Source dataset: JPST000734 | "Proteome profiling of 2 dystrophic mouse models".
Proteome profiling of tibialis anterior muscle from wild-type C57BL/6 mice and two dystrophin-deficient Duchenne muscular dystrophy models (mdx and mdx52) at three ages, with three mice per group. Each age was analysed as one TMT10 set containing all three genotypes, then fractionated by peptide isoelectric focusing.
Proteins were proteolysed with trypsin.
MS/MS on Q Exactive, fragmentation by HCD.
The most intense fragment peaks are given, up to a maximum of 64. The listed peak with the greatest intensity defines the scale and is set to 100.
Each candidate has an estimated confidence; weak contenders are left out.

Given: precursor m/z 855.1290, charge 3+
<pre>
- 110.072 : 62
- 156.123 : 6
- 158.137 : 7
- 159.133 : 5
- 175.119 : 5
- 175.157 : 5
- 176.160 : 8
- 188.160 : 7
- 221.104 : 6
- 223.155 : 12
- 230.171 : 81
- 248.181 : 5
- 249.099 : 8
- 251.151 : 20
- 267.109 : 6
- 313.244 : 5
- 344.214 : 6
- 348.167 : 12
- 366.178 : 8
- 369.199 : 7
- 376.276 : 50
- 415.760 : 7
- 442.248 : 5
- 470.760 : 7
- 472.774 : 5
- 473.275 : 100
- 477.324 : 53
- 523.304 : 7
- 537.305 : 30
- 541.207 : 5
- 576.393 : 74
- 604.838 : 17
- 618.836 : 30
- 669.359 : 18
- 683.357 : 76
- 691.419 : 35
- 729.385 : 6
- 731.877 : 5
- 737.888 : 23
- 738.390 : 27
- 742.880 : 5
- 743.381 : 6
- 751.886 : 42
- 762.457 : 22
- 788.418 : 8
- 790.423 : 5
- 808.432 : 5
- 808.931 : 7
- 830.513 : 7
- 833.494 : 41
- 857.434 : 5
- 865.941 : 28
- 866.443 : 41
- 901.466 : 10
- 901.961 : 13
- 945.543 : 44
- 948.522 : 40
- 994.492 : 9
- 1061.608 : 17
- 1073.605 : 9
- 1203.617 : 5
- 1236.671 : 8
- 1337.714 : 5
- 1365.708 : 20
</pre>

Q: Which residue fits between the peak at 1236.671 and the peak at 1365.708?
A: The match is glutamate (E): gap 129.037, residue mass 129.043.

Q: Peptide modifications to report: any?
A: Yes. Modification(s): a TMT 6/10/11-plex tag on the N-terminus, a TMT 6/10/11-plex tag on K2 and a TMT 6/10/11-plex tag on K16.

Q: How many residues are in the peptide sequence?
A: 16 residues.

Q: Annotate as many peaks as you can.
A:
110.072: imm. H
223.155: int(HL-CO)
230.171: tag ion
249.099: int(EH-H2O)
251.151: int(HL)
267.109: int(EH)
344.214: b(1)
366.178: int(HLD)
376.276: y(1)
415.760: b(3)²⁺
473.275: b(4)²⁺
477.324: y(2)
537.305: b(5)²⁺
576.393: y(3)
618.836: b(6)²⁺
683.357: b(7)²⁺
691.419: y(4)
742.880: b(8)-H2O²⁺
743.381: b(8)-NH3²⁺
751.886: b(8)²⁺
762.457: y(5)
808.432: b(9)²⁺
808.931: b(9)²⁺ M+1
830.513: b(3)
833.494: y(6)
857.434: b(10)-NH3²⁺
865.941: b(10)²⁺
866.443: b(10)²⁺ M+1
901.466: b(11)²⁺
901.961: b(11)²⁺ M+1
945.543: b(4)
948.522: y(7)
994.492: b(13)²⁺
1061.608: y(8)
1073.605: b(5)
1236.671: b(6)
1337.714: a(7)
1365.708: b(7)

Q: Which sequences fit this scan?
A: (+229.16)-NK(+229.16)EDQYEHLDAADVTK(+229.16) (almost certain)